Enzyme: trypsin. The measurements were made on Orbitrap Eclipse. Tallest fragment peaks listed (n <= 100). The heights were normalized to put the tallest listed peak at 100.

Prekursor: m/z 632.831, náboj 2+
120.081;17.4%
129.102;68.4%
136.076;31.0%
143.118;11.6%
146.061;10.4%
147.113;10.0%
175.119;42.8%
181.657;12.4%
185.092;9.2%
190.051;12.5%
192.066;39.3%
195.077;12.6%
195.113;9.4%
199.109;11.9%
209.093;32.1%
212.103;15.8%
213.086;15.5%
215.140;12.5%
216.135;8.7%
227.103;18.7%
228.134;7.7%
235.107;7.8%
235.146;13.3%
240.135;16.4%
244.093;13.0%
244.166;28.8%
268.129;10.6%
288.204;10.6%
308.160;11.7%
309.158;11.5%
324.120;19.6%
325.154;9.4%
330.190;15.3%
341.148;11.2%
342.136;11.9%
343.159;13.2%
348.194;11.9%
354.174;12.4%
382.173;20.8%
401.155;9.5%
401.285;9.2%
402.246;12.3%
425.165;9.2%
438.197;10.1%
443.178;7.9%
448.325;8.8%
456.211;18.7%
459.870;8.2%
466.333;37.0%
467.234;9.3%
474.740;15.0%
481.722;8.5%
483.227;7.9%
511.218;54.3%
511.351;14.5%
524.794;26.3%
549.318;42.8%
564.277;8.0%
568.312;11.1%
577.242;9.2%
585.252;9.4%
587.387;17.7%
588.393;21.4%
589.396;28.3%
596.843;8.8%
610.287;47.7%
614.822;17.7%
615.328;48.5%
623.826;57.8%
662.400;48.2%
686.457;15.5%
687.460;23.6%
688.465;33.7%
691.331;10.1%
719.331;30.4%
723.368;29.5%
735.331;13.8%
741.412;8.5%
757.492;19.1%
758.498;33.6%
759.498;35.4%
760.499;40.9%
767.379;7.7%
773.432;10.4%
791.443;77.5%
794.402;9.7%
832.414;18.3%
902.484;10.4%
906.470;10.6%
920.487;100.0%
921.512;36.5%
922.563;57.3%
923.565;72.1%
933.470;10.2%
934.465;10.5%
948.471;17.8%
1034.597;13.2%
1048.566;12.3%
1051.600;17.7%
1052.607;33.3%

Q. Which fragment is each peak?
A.
| m/z | ion |
|---|---|
| 120.081 | immonium F |
| 175.119 | y1 |
| 288.204 | y2 |
| 402.246 | y3 |
| 456.211 | b4-H2O |
| 524.794 | y8^2 |
| 549.318 | y4 |
| 568.312 | y9^2 |
| 585.252 | b5-H2O |
| 623.826 | prec-H2O^2 |
| 662.400 | y5 |
| 773.432 | y6-H2O |
| 791.443 | y6 |
| 902.484 | y7-H2O |
| 920.487 | y7 |

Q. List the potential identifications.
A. ESKEELFNLR - near certain, 99%